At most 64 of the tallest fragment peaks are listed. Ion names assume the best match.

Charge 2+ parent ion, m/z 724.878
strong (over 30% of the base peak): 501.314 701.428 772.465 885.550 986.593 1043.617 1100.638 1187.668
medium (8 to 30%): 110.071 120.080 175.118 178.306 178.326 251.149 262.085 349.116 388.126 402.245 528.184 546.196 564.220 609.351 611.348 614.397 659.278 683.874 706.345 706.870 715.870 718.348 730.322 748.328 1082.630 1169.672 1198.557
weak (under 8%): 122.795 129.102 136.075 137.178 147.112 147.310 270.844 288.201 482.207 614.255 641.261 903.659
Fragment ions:
772.465 y(7)
1187.668 y(12)
1100.638 y(11)
701.428 y(6)
885.550 y(8)
1043.617 y(10)
986.593 y(9)
501.314 y(4)
715.870 precursor-18^2
402.245 y(3)
262.085 b(3)
659.278 b(8)-18
614.397 y(5)
175.118 y(1)
1169.672 y(12)-18
546.196 b(7)-18
1082.630 y(11)-18
730.322 b(9)-18
349.116 b(4)
748.328 b(9)
388.126 b(5)-18
288.201 y(2)
Putative peptide: GGM(ox)SGGTLASIVNLR (99%)
Mods: oxidation on M3
Elemental formula: C59H105N19O21S
Monoisotopic mass: 1447.7453 Da
Organism: Rhodotorula toruloides
Precursor neutral mass: 1447.741 Da
Residues the ladder does not order: G1-M3

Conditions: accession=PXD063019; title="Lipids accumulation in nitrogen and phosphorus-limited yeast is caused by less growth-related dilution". The study's record names Yarrowia lipolytica and Rhodotorula toruloides. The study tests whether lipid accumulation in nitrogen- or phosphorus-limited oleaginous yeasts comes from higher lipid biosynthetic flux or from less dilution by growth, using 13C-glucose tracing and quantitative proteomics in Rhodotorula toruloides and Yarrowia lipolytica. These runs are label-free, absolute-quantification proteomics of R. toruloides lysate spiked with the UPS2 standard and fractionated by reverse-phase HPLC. Sample conditions: strain: IFO0880; material: cells; method: label-free data-dependent acquisition, Orbitrap Fusion Lumos. The digesting enzyme was trypsin. Fragmentation was carried out by HCD.